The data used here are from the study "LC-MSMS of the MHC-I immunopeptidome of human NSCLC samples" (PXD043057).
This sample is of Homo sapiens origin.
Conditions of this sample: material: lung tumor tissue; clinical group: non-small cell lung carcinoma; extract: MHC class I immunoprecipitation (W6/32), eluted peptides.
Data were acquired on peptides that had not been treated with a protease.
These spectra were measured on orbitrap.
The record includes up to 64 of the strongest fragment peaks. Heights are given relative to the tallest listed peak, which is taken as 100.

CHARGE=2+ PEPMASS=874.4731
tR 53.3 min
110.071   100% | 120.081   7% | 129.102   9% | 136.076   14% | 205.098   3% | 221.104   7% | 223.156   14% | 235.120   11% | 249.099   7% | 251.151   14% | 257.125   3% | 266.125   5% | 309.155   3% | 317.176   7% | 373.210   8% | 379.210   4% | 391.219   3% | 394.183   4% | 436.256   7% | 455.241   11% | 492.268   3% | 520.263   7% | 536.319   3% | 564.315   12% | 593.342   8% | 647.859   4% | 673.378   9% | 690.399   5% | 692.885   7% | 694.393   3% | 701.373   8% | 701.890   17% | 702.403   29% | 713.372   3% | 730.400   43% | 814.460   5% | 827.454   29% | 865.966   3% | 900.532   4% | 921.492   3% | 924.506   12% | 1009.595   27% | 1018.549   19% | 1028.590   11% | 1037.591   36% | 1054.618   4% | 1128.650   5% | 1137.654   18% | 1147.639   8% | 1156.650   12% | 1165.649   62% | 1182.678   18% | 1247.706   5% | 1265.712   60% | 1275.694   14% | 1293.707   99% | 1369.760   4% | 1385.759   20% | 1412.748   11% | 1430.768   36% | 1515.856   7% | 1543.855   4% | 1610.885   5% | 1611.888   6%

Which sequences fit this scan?
HPREPLPPIQQHIW 99%

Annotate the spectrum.
110.07: Imm-H, 1293.71: b11, 1165.65: b10, 1265.71: a11, 730.40: b6, 1037.59: b9, 1430.77: b12, 827.45: b7, 702.40: a6, 1009.60: a9, 1018.55: y8, 1137.65: a10, 223.16: int HI-CO, 251.15: int HI, 1275.69: b11-H2O, 564.32: int PPIQQ, 924.51: b8, 1412.75: b12-H2O, 455.24: y3, 235.12: b2, 1147.64: b10-H2O, 593.34: int PREPL, 701.37: int PPIQQH, 373.21: b3-H2O, 1515.86: a13, 436.26: int PPIQ, 520.26: b4, 1611.89: y13 isotope, 1610.89: y13, 690.40: int PREPLP, 266.13: int QH, 1543.86: b13, 394.18: int QQH, 379.21: int QHI, 205.10: y1, 391.22: b3, 492.27: a4, 921.49: y7, 713.37: b6-NH3, 865.97: precursor-NH3 2+, 257.13: int QQ

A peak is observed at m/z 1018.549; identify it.
m/z 1018.549 is identified as y8, representing the last 8 residues (PPIQQHIW), charge 1+.

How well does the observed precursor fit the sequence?
A theoretical m/z of 874.4732 puts the error at -0.1 ppm.

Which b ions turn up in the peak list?
b2, b3, b4, b6, b7, b8, b9, b10, b11, b12 and b13.